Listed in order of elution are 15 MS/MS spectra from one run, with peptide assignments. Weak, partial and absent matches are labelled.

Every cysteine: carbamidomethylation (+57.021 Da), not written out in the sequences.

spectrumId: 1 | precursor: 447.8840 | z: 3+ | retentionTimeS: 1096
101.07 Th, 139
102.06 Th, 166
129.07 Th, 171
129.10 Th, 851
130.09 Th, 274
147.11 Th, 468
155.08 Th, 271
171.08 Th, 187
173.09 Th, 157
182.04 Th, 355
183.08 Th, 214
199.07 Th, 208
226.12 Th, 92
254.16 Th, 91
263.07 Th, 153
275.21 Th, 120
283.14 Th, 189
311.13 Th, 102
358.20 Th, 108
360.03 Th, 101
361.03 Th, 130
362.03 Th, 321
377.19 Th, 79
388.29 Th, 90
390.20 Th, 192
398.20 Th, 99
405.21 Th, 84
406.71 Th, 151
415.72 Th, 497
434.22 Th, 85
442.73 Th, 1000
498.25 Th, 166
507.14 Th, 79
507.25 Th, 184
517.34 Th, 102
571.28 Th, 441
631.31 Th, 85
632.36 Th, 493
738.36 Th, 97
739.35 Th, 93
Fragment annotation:
y1 +K 147.11
y4 +SGN 405.21
y6 +PE 631.31
y8++ +PR 442.73
y9++ +E 507.25
y11++ +GA 571.28
y1-H2O 129.10
y1-NH3 130.09
y8-NH3++ 434.22
y9-H2O++ 498.25
b2-H2O 183.08
b4-H2O 311.13
a1 102.06
a2 173.09
Best match: EAGAEPRPESGNK (confidence 0.99)
Backbone bonds with an ion: 6 of 12; Protein match: Alpha-1,2-mannosyltransferase ALG9 (Alg9, Q8VDI9); Residues: 37-49; Observed mass: 1340.630 Da
Probable co-eluting peptide: DM[+15.9949]DELKK, charge 2, m/z 447.71; its peaks: b2 263.07, y2 275.21, y3 388.29, b4 507.14, y4 517.34, y5 632.36

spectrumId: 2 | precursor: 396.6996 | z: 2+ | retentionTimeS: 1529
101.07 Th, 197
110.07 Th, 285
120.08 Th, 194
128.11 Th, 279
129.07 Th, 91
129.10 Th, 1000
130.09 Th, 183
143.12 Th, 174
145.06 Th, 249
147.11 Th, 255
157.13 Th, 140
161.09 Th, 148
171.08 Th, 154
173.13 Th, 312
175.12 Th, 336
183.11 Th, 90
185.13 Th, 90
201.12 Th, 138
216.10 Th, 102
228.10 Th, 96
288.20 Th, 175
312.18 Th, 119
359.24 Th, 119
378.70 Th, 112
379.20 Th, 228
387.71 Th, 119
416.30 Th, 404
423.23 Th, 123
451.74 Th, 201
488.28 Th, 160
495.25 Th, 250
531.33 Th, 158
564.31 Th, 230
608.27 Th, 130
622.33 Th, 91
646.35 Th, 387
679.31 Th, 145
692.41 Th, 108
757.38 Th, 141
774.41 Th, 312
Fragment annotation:
y1 +K 147.11
y5 608.27
y6 +A 679.31
b2 +LA 185.13
y1-H2O 129.10
y1-NH3 130.09
a2 157.13
Best match: LAMESNK (confidence 0.90)
Backbone bonds with an ion: 3 of 6; Protein match: Harmonin (Ush1c, Q9ES64); Residues: 323-329; Observed mass: 791.385 Da

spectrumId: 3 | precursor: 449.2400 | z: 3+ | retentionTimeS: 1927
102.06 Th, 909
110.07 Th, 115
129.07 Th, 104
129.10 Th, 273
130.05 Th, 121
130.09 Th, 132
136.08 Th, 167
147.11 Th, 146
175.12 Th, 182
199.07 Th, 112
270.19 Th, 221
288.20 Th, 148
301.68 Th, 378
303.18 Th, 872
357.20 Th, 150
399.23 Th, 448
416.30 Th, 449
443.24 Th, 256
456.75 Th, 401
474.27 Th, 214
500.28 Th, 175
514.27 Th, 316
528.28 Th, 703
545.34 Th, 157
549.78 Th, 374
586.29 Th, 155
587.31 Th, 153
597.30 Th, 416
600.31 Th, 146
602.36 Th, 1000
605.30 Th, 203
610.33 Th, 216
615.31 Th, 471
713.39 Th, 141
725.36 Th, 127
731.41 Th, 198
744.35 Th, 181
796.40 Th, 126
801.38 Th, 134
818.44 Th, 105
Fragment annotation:
y1 +K 147.11
y3 +LR 416.30
y4 +E 545.34
y5 +G 602.36
y5++ 301.68
y6 +E 731.41
y7 +S 818.44
b2 +RL 270.19
b3 +E 399.23
b4 +E 528.28
b5 +S 615.31
b6 +E 744.35
b7 +G 801.38
b10++ +ELR 600.31
y1-H2O 129.10
y1-NH3 130.09
y6-H2O 713.39
y6-H2O++ 357.20
y10-H2O++ 586.29
b5-H2O 597.30
a4 500.28
a5 587.31
parent-H2O+++ 443.24
Imm-E 102.06
Best match: RLEESEGELRK (confidence 0.99)
Backbone bonds with an ion: 8 of 10; Protein match: Cingulin-like protein 1 (Cgnl1, Q6AW69); Residues: 667-677; Observed mass: 1344.698 Da

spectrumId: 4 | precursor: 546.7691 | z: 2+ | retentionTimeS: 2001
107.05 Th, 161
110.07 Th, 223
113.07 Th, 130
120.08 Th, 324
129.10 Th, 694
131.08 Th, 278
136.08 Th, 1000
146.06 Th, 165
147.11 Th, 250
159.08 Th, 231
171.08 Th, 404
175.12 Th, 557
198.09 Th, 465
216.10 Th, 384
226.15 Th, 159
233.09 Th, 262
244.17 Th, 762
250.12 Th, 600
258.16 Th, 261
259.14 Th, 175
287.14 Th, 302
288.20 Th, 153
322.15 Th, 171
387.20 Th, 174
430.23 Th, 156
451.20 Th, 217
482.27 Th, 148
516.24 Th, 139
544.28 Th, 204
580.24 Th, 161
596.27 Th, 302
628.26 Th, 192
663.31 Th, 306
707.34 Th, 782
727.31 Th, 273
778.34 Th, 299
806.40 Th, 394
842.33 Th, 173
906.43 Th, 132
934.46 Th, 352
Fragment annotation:
y1 +K 147.11
y2 +P 244.17
y4 +GE 430.23
y5 +N 544.28
y6 +Y 707.34
y7 +V 806.40
y9 +GA 934.46
b2 +AS 159.08
b3 +G 216.10
b4 +A 287.14
b7 +VYN 663.31
y1-H2O 129.10
y2-H2O 226.15
b3-H2O 198.09
a2 131.08
a4 259.14
Imm-Y 136.08
Best match: ASGAVYNGEPK (confidence 0.99)
Backbone bonds with an ion: 8 of 10; Protein match: Sphingosine-1-phosphate lyase 1 (Sgpl1, Q8R0X7); Residues: 145-155; Observed mass: 1091.524 Da

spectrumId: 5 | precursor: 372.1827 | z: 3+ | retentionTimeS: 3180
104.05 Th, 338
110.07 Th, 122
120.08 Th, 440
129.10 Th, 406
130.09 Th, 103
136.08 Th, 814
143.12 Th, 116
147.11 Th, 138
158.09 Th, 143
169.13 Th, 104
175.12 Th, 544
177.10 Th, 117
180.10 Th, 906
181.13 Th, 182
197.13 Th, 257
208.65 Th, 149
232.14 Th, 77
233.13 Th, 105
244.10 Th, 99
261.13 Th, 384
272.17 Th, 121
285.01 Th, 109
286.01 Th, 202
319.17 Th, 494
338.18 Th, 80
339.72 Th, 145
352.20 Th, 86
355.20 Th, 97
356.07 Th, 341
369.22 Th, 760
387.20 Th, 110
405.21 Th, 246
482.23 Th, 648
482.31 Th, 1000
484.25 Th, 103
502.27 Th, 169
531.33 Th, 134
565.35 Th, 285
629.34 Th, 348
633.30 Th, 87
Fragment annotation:
y1 +R 175.12
y2 +G 232.14
y3 +S 319.17
y4 +Y 482.23
b3 +KEF 405.21
b4 +P 502.27
b5 +M 633.30
y1-NH3 158.09
b4-H2O 484.25
Imm-M 104.05
Imm-F 120.08
Imm-Y 136.08
Best match: KEFPMYSGR (confidence 0.99)
Backbone bonds with an ion: 6 of 8; Protein match: All-trans-retinol 13,14-reductase (Retsat, Q64FW2); Residues: 164-172; Observed mass: 1113.526 Da

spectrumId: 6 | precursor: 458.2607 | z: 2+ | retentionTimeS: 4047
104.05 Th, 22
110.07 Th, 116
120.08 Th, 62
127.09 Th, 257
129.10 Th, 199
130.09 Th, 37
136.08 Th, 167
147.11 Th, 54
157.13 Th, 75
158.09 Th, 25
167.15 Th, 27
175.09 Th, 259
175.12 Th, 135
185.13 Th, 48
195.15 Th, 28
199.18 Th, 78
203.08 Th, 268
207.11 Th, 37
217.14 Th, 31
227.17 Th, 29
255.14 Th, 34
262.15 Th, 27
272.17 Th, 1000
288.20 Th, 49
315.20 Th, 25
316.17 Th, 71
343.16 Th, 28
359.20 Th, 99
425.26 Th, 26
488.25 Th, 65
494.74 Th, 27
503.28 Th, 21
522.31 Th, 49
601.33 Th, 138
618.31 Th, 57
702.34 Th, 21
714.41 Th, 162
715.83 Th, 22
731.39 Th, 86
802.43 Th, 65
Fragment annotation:
y1 +K 147.11
y4 +NLE 503.28
y5 +D 618.31
y6 +I 731.39
y7 +A 802.43
b2 +LA 185.13
y1-H2O 129.10
y1-NH3 130.09
a2 157.13
Best match: LAIDNLEK (confidence 0.85)
Backbone bonds with an ion: 5 of 7; Protein match: Vesicle transport protein SEC20 (Bnip1, Q6QD59); Residues: 104-111; Observed mass: 914.507 Da
Probable co-eluting peptide: AMLLTDPR, charge 2, m/z 458.75; its peaks: y1 175.12, b2 203.08, y2 272.17, b3 316.17, y4 488.25, y5 601.33, y6 714.41

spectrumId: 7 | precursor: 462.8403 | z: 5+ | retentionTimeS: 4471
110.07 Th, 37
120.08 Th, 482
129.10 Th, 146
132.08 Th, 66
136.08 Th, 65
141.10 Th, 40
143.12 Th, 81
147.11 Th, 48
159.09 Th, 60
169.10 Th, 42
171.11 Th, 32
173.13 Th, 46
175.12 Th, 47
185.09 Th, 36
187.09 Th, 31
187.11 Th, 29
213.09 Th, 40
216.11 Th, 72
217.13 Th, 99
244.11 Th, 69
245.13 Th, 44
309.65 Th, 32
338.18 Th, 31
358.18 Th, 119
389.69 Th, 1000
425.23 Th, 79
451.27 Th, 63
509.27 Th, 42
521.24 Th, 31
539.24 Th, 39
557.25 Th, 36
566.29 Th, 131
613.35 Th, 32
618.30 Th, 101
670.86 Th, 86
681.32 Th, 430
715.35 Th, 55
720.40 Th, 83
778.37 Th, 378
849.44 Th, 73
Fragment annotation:
y1 +K 147.11
y10++ 613.35
y11++ +D 670.86
y12++ +V 720.40
b2 +SP 185.09
b6 557.25
y1-H2O 129.10
b6-H2O 539.24
Imm-H 110.07
Imm-W 159.09
Best match: SPVADSAGWVDVDKETLQHKK (confidence 0.90)
Backbone bonds with an ion: 6 of 20; Protein match: Sulfide:quinone oxidoreductase, mitochondrial (Sqor, Q9R112); Residues: 307-327; Observed mass: 2309.165 Da
Probable co-eluting peptide: FPDDLYR, charge 2, m/z 463.22; its peaks: y1 175.12, b2 245.13, y2 338.18, y3 451.27, y4 566.29, y5 681.32, y6 778.37

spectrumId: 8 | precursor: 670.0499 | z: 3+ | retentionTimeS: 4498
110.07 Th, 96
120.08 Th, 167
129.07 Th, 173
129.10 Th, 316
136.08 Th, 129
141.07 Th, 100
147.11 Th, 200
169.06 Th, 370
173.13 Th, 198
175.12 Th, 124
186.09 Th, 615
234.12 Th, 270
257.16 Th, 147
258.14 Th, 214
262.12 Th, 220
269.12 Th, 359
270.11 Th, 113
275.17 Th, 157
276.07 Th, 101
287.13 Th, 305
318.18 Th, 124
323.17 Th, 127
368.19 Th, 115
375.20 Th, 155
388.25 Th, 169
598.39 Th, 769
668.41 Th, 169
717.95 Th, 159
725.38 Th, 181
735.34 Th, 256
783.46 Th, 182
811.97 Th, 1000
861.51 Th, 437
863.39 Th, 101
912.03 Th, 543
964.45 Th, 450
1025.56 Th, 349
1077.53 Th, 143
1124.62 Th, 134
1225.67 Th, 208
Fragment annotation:
y1 +K 147.11
y2 +Q 275.17
y3 +L 388.25
y5 +PL 598.39
y12++ 668.41
y13++ +V 717.95
y14++ +M 783.46
y15++ +G 811.97
y16++ +V 861.51
y17++ +T 912.03
b2 +GQ 186.09
b3 +T 287.13
y1-H2O 129.10
y2-H2O 257.16
y2-NH3 258.14
b2-NH3 169.06
b3-H2O 269.12
b3-NH3 270.11
b4-H2O 368.19
Best match: GQTVGMVAARPVKDPLLQK (confidence 0.99)
Backbone bonds with an ion: 10 of 18; Observed mass: 2007.128 Da
Probable co-eluting peptide: NFITQGPYENR, charge 2, m/z 669.83; its peaks: y1 175.12, b2 262.12, b3 375.20, y6 735.34, y7 863.39, y8 964.45, y9 1077.53

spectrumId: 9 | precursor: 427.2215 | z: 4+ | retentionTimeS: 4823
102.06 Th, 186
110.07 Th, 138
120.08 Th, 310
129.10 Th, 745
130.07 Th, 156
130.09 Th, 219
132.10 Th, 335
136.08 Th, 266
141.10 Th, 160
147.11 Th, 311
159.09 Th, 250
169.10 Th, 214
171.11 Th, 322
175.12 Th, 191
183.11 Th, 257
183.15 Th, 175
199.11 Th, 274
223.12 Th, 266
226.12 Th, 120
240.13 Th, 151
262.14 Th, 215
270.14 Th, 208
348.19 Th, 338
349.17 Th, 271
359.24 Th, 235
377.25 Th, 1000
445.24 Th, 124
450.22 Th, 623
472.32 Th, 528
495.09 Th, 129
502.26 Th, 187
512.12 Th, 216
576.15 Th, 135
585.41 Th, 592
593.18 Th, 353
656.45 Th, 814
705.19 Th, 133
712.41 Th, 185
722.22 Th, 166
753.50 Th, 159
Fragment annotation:
y1 +K 147.11
y2 +D 262.14
y3 +S 349.17
y4 +T 450.22
y1-H2O 129.10
y1-NH3 130.09
b2-H2O 240.13
a1 102.06
Imm-W 159.09
Best match: EKEDLDKWIVTSDK (confidence 0.90)
Backbone bonds with an ion: 4 of 13; Protein match: Complex I intermediate-associated protein 30, mitochondrial (Ndufaf1, Q9CWX2); Residues: 130-143; Observed mass: 1704.857 Da
Probable co-eluting peptide: TPALIALR, charge 2, m/z 427.78; its peaks: y1 175.12, b2 199.11, b3 270.14, y3 359.24, y4 472.32, y5 585.41, y6 656.45, y7 753.50

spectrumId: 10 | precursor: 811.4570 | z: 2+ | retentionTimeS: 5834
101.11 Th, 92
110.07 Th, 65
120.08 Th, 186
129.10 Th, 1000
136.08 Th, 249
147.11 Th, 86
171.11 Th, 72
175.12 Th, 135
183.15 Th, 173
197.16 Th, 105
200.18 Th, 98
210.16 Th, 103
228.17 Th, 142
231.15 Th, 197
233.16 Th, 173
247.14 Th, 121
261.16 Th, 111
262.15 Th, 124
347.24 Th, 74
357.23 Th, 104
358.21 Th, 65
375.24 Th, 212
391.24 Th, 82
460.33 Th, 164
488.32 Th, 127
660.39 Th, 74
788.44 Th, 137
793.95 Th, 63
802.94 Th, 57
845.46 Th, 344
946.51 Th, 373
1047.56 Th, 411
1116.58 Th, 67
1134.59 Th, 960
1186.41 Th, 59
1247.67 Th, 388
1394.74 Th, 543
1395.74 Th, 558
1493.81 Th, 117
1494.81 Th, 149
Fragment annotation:
y1 +R 175.12
y2 +S 262.15
y7 788.44
y8 +G 845.46
y9 +T 946.51
y10 +T 1047.56
y11 +S 1134.59
y13 +FL 1394.74
y14 +V 1493.81
b2 +KV 228.17
b3 +F 375.24
b4 +L 488.32
b12 1247.67
y11-H2O 1116.58
b2-H2O 210.16
b3-H2O 357.23
b3-NH3 358.21
a1 101.11
a2 200.18
a3 347.24
a4 460.33
parent-NH3++ 802.94
internal FL-CO 233.16
internal VF 247.14
internal FL 261.16
Imm-F 120.08
y13 isotope 1395.74
y14 isotope 1494.81
Best match: KVFLSTTGGAWVISR (confidence 0.99)
Backbone bonds with an ion: 11 of 14; Protein match: Flavin-containing monooxygenase 1 (Fmo1, P50285); Residues: 209-223; Observed mass: 1620.899 Da

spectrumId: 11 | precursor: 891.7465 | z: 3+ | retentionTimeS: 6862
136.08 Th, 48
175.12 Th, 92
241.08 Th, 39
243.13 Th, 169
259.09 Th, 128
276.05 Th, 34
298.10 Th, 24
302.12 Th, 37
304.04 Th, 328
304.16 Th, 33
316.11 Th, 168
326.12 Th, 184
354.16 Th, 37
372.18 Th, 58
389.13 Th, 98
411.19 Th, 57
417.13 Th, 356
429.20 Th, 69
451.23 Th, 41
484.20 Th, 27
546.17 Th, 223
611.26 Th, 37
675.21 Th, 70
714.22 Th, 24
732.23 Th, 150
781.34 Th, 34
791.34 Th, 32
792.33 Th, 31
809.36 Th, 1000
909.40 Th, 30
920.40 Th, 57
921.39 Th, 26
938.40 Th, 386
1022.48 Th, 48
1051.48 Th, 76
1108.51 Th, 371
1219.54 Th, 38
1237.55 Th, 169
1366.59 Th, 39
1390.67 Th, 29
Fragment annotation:
y7 781.34
y8 +Q 909.40
y9 +L 1022.48
y13 1390.67
Imm-Y 136.08
Best match: GSYVTYEPAEGEPSAILQMETDSAK (confidence 0.60)
Observed mass: 2672.218 Da

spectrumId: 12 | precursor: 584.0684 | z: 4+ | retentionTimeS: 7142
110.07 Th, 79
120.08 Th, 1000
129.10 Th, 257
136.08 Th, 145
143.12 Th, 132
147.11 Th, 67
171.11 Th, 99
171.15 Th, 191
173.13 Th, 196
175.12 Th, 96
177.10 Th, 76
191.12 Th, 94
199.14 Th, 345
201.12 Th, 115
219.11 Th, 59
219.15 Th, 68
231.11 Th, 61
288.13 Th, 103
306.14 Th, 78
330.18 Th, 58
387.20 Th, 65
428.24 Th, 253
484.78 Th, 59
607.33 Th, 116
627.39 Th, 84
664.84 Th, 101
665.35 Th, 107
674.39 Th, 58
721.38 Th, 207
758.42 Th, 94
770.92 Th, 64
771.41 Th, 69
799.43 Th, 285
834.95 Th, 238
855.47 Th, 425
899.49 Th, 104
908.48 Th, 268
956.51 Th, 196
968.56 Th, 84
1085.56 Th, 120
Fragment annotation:
y1 +K 147.11
y5 674.39
y8 +PGA 899.49
y9 +G 956.51
y10 +E 1085.56
y11++ +K 607.33
y12++ +D 664.84
y13++ +L 721.38
y14++ +V 770.92
y15++ +G 799.43
y16++ +A 834.95
y17++ +F 908.48
b2 +LG 171.11
y1-H2O 129.10
a2 143.12
internal TV-CO 173.13
internal FA-CO 191.12
internal TV 201.12
internal FA 219.11
internal GFT-H2O 288.13
internal GFT 306.14
Imm-F 120.08
y12++ isotope 665.35
Best match: LGFTVFAGVLDKEGPGAEELRK (confidence 0.99)
Backbone bonds with an ion: 13 of 21; Protein match: Estradiol 17-beta-dehydrogenase 2 (Hsd17b2, P51658); Residues: 106-127; Observed mass: 2332.244 Da

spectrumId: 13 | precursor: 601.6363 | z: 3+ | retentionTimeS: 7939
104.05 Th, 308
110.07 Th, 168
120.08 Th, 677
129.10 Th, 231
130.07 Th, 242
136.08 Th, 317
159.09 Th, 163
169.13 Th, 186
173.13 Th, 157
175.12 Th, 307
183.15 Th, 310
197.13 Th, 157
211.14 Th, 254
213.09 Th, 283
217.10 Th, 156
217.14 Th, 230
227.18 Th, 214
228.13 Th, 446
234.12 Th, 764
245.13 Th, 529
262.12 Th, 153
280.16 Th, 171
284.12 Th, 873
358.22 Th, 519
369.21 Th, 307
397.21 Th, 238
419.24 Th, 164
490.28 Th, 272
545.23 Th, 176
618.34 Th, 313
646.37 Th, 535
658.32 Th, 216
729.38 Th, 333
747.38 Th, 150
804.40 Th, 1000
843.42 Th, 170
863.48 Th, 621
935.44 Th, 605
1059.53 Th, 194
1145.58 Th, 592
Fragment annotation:
y1 +R 175.12
y3 +LM 419.24
y4 +A 490.28
y5 +Q 618.34
y6 +E 747.38
y7 +G 804.40
y8 +M 935.44
y10 +PL 1145.58
b2 +NF 262.12
b5 +PDA 545.23
b6 +I 658.32
y6-H2O 729.38
a2 234.12
internal IP-CO 183.15
internal IP 211.14
internal PD 213.09
internal LM-CO 217.14
internal LM 245.13
internal PDA 284.12
internal PDAI 397.21
Imm-M 104.05
Imm-F 120.08
Best match: NFPDAIPLMGEQALMR (confidence 0.99)
Backbone bonds with an ion: 10 of 15; Protein match: Kynurenine 3-monooxygenase (Kmo, Q91WN4); Residues: 260-275; Observed mass: 1801.887 Da

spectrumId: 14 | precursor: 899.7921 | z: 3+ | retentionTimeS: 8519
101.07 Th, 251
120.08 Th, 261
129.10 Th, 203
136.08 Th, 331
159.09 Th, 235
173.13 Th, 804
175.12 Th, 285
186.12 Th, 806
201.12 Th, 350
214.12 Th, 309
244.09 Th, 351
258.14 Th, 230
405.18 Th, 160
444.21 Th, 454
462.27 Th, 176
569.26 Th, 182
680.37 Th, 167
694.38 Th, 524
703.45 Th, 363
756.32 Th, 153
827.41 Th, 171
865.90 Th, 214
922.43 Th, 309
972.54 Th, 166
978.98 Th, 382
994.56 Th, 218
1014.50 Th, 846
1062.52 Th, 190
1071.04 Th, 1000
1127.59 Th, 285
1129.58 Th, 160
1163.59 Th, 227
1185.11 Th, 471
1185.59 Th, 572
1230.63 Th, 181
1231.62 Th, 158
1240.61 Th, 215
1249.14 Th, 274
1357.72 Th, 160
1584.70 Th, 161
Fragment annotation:
y16++ 978.98
y17++ +A 1014.50
y18++ +L 1071.04
y19++ +L 1127.59
b4 444.21
y1-H2O 129.10
y2-H2O 258.14
y18-NH3++ 1062.52
internal EFQ 405.18
Imm-Q 101.07
Imm-F 120.08
Best match: NLESLLATNRDKEFQSHLTSHEK (confidence 0.60)
Observed mass: 2696.354 Da

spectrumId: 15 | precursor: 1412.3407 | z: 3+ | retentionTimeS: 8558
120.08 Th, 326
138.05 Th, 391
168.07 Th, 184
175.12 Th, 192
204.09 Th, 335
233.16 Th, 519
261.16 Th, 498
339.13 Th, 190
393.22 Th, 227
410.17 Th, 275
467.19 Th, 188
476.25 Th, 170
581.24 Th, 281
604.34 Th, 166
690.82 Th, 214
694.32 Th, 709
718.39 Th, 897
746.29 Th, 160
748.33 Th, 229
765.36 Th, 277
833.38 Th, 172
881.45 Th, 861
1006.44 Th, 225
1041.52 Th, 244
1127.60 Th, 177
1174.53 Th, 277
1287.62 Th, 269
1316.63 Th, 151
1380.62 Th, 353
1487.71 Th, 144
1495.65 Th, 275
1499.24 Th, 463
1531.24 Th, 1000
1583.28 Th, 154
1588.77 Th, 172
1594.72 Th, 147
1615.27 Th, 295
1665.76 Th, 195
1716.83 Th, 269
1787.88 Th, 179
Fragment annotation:
y1 +R 175.12
y4 +ETA 476.25
y5 +K 604.34
y11 1380.62
y11++ 690.82
y12 +D 1495.65
y12++ 748.33
y13 +V 1594.72
y14 +A 1665.76
y14++ 833.38
y26++ 1531.24
y28++ +PA 1615.27
b2 +FI 261.16
b9 1006.44
b11 +PA 1174.53
y26-CH4SO++ 1499.24
y28-CH4SO++ 1583.28
a2 233.16
Imm-F 120.08
Best match: FILGEEDDSPAPPQLFTELDELLAVDGQEM[+15.9949]EWKETAR (confidence 0.90)
Backbone bonds with an ion: 10 of 36; Protein match: Electrogenic sodium bicarbonate cotransporter 1 (Slc4a4, O88343); Residues: 94-130; Observed mass: 4234.000 Da

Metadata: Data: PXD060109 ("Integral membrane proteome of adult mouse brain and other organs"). The specimen is from Mus musculus. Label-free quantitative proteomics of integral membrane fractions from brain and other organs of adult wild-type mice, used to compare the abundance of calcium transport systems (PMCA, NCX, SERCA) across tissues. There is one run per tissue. Conditions of this sample: genotype: wild type; material: kidney; extract: integral membrane fraction (carbonate-extracted); time: adult. For digestion, trypsin was used.